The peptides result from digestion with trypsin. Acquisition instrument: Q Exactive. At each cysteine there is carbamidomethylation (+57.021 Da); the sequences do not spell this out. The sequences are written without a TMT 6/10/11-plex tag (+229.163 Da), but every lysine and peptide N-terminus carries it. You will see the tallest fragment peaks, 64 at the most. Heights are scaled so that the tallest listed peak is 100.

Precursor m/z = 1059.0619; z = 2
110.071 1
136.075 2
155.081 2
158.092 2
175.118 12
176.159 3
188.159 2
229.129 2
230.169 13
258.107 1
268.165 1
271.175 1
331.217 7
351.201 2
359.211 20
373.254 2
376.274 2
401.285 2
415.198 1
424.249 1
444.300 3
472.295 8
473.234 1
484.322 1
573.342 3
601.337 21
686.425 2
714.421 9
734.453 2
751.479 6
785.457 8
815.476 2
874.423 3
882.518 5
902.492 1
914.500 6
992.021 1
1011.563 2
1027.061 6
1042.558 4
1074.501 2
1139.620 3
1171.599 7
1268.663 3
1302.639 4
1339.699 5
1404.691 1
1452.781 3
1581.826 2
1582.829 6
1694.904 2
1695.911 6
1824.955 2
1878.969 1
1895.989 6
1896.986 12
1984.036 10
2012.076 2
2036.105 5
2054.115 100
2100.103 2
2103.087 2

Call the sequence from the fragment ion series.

Precursor (2+) at m/z 1059.0619: neutral mass 2116.109 Da.

y-ion series, C-terminus onward, starting at 19.018 (water plus a proton):
y1 175.118: +156.100 = R
y3 401.285: +226.167 = tentatively L/I + L/I
y? 815.476: +414.191 = residues left unassigned
Between the last y ion and the whole peptide (MH+): 1301.64 = residues left unassigned

Reading the b ions from the N-terminus, with a proton (1.007) as the start:
b1 359.211: +358.204 = E with the terminal +229.16
b2 472.295: +113.084 = L/I
b3 601.337: +129.042 = E
b4 714.421: +113.084 = L/I
b5 785.457: +71.036 = A
b6 914.500: +129.043 = E
b7 1042.558: +128.058 = Q
b8 1171.599: +129.041 = E
b9 1302.639: +131.040 = M

Reading, N- to C-terminus: ELELAEQEM<gap 414.191><gap 226.167>R (unresolved stretches are given as masses). Leu and Ile weigh the same, so both are written L.

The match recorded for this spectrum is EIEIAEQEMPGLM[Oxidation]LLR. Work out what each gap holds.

Gap 414.191 -> PGLM[Oxidation] (414.194)
Gap 226.167 -> LL (226.168)
Total: 2116.111 Da calculated, 2116.109 Da from the precursor.

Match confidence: high, 98%
Peak annotations:
y1-NH3: 158.092
y1: 175.118
intact tag: 230.169
PGL internal: 268.165
y2-NH3: 271.175
a1: 331.217
b1: 359.211
y3: 401.285
PGLM[Oxidation] internal: 415.198
a2: 444.300
b2: 472.295
y4-CH4SO: 484.322
a3: 573.342
b3: 601.337
a4: 686.425
b4: 714.421
y7-CH4SO: 751.479
b5: 785.457
y7: 815.476
y8-CH4SO: 882.518
b6: 914.500
y9-CH4SO: 1011.563
prec-CH4SO 2+: 1027.061
b7: 1042.558
y10-CH4SO: 1139.620
b8: 1171.599
y11-CH4SO: 1268.663
b9: 1302.639
y12-CH4SO: 1339.699
y13-CH4SO: 1452.781
y14-CH4SO: 1581.826
y15-CH4SO: 1694.904